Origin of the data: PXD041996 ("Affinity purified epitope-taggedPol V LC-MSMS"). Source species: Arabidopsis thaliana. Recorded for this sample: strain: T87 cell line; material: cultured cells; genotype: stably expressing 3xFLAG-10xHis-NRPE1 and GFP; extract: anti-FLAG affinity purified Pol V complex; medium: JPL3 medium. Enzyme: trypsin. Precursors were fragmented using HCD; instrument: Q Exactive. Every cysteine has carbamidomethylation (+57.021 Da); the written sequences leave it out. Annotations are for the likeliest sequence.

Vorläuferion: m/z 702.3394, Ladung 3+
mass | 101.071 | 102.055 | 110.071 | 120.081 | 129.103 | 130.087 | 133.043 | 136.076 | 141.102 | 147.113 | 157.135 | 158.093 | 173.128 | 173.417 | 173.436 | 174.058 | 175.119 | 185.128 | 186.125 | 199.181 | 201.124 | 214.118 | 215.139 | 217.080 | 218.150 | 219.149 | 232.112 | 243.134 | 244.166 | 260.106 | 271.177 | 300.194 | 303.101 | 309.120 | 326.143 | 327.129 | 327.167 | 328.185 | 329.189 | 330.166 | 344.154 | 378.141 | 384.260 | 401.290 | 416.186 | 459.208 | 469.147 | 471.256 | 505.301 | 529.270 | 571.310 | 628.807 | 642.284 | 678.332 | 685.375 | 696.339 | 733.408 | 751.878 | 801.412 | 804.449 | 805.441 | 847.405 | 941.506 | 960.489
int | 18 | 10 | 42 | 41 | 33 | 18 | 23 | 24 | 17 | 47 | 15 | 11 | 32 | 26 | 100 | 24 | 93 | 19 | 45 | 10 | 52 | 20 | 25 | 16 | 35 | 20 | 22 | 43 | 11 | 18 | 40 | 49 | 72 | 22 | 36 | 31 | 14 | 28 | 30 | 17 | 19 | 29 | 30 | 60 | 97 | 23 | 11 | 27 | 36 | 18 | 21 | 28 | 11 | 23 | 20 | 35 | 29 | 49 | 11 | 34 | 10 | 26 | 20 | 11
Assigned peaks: 147.113 y1 +K, 218.150 y2 +A, 505.301 y5 +SSL, 733.408 y7 +LD, 804.449 y8 +A, 941.506 y9 +H, 471.256 y9 2+, 628.807 y12 2+ +DAE, 751.878 y14 2+ +FV, 801.412 y15 2+ +V, 344.154 b4, 129.103 y1-H2O, 130.087 y1-NH3, 201.124 y2-NH3, 326.143 b4-H2O, 327.129 b4-NH3, 642.284 b12-H2O 2+, 101.071 a1, 158.093 a2, 696.339 parent-H2O 3+, 102.055 Imm-E, 110.071 Imm-H, 120.081 Imm-F, 133.043 Imm-C(cam)
Best candidate: QGGTCVFVDAEHALDSSLAK [99%]
Molecular formula: C89H141N25O32S
Calculated mass: 2103.9895 Da
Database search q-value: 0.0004
Measured neutral mass: 2103.996 Da
Order taken from the database: Q1-T4, F7-V8, D9-E11, L14-D15, S16-L18